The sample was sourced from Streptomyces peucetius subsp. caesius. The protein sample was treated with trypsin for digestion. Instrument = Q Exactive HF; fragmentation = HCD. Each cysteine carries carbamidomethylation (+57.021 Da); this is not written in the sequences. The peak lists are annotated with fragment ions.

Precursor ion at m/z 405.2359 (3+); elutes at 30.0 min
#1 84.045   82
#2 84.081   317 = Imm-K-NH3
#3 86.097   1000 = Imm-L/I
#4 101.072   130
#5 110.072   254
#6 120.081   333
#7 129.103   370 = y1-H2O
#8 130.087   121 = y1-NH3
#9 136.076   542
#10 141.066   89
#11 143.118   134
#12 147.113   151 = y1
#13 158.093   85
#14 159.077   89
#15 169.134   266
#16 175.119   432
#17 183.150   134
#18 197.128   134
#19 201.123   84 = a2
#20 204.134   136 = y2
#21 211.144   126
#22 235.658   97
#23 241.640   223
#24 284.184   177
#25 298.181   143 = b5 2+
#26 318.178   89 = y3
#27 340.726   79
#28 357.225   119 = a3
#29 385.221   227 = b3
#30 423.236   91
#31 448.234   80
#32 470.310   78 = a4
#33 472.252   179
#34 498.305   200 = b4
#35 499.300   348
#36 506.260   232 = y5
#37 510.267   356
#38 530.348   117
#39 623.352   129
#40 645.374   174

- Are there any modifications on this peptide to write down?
  No, nothing to report.

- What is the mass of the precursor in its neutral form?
  Applying (m/z − 1.00728) × 3 yields 1212.686 Da.

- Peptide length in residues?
  Length: 11 residues.

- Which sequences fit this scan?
  LDRIPLTSNGK
Confidence: firm, 99%